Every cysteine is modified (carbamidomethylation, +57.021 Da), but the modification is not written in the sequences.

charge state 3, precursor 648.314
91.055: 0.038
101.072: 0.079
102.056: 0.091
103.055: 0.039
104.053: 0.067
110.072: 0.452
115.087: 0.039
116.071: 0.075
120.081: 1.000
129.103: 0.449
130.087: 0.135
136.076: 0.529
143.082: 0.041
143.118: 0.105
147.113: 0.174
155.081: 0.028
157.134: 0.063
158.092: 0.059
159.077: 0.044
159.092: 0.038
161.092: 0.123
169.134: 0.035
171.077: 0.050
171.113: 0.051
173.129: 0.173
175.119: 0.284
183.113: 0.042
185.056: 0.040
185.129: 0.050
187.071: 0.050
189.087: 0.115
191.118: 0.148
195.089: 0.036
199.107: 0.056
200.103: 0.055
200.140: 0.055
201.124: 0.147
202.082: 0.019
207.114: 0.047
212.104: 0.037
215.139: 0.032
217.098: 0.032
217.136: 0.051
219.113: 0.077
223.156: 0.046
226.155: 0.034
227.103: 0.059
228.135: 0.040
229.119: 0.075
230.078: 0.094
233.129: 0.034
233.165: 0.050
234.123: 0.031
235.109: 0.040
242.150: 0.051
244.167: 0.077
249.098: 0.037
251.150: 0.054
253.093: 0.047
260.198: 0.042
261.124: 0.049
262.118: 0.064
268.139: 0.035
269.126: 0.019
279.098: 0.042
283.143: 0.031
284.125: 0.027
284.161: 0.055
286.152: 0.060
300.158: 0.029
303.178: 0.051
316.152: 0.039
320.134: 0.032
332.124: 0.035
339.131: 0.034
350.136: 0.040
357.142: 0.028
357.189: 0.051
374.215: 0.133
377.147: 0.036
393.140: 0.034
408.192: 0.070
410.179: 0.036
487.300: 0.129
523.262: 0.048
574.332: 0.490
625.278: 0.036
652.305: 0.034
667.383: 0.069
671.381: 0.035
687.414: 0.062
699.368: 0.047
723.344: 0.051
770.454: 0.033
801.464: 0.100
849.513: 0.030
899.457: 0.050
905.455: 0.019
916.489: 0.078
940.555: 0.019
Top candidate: TSIDAYDNFDNISLAQR - confident
PTMs: none
Molecular formula: C83H127N23O31
Cleavages seen: 9 of 16
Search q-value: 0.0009
Protein match: Clathrin heavy chain (CLTC, A0ABI7Z5T9)
Precursor neutral mass: 1941.920 Da
Residues whose order the peaks leave open: T1-S2, I3-F9
Ions assigned: imm F (120.081), imm Y (136.076), y5 (574.332), y1 (175.119), SI-CO internal (173.129), SI internal (201.124), y3 (374.215), y4 (487.300), a2 (161.092), b2 (189.087), y7 (801.464), DN internal (230.078), imm Q (101.072), y8 (916.489), ID internal (229.119), NF internal (262.118), LA-CO internal (157.134), y6 (687.414), y2-NH3 (286.152), y1-NH3 (158.092), b3-H2O (284.161), AQ internal (200.103), NI-CO internal (200.140), y2 (303.178), y3-NH3 (357.189), LA internal (185.129), DA internal (187.071), y8-NH3 (899.457), b2-H2O (171.077), AY-CO internal (207.114), DA-CO internal (159.077), SI-H2O internal (183.113), YD internal (279.098), AY internal (235.109), NI internal (228.135), DAY internal (350.136), SID internal (316.152), DNF internal (377.147), YDN internal (393.140), NF-CO internal (234.123), IDA internal (300.158), DN-CO internal (202.082)
Another precursor seems to contribute: HGTNIEAISNLKPYFLK, 3+, precursor 649.03. Ions: y1 (147.113), b2 (195.089), y2 (260.198), b4 (410.179), b5 (523.262), b6 (652.305), y5 (667.383), b7 (723.344)

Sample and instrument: This sample is of Felis catus origin. Experimental condition: material: brain tissue; health: healthy. The proteins were cleaved with trypsin. The mass spectrometer used was Q Exactive HF, with HCD as the fragmentation method.